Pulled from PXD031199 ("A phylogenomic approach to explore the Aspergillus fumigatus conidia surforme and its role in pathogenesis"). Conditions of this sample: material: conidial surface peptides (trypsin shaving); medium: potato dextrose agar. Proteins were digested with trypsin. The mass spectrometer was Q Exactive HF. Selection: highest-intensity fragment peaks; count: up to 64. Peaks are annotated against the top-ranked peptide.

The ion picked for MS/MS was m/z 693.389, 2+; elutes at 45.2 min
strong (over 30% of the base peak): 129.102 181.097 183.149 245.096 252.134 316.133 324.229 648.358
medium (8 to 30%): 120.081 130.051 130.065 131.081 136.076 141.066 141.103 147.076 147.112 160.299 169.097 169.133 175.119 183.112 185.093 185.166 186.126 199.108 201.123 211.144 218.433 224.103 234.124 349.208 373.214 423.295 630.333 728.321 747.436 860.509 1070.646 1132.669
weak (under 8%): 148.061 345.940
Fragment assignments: 129.10 (y1-H2O), 147.11 (y1), 181.10 (b2-CH4SO), 245.10 (b2), 252.13 (b3-CH4SO), 316.13 (b3), 324.23 (internal PIL), 349.21 (y3), 423.30 (internal PILV), 648.36 (y6), 860.51 (y8), 1070.65 (y10)
Peptide: M(ox)PAPILVPTTTTK
P(correct): 99%
Elemental formula: C62H108N14O19S
Share of listed intensity explained: 57%
Bonds covered: 6 of 12
Observed mass: 1384.763 Da
Order taken from the database: M1-P2, P4-I5, L6-V7, P8-T10